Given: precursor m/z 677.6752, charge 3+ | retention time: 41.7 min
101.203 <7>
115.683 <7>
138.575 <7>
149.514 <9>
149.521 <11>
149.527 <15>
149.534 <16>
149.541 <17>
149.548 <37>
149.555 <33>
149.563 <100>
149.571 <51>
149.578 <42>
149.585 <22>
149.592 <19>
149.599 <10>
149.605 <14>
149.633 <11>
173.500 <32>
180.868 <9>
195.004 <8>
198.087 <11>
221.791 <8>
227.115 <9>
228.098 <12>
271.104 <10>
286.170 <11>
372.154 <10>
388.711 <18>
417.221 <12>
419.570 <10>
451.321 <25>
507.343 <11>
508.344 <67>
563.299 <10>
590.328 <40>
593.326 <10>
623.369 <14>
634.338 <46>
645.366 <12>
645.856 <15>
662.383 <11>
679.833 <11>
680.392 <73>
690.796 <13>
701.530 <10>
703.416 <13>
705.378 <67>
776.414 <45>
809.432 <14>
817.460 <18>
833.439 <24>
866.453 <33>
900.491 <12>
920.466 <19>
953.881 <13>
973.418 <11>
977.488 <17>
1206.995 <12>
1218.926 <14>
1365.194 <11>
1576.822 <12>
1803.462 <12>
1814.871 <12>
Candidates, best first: {"[+304.2071]-EEAAAGSGSTGEGDGK[+304.2071]": "99%"}
PTMs: a TMTpro tag on the N-terminus and a TMTpro tag on K16; Theoretical neutral mass: 2030.0049 Da; Precursor error: -0.6 ppm; Bond coverage: 13 of 15; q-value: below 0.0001; Source protein: 26S proteasome non-ATPase regulatory subunit 3 (Psmd3, P14685); Order not fixed by the main ion series: E1-E2, S9-T10
Ions assigned:
y1 451.321
y2 508.344
b2 563.299
y3 623.369
b3 634.338
y4-H2O 662.383
y4 680.392
b4 705.378
b5 776.414
y5 809.432
b6 833.439
y6 866.453
b7 920.466
b8 977.488

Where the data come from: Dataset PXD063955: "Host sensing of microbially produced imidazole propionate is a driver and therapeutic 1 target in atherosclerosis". The sample material stems from Mus musculus. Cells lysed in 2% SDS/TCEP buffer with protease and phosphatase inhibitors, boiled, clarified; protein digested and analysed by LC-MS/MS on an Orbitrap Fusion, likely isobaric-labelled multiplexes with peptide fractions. Cleavage enzyme: trypsin. Fragmentation was carried out by HCD, with Orbitrap Fusion as the instrument.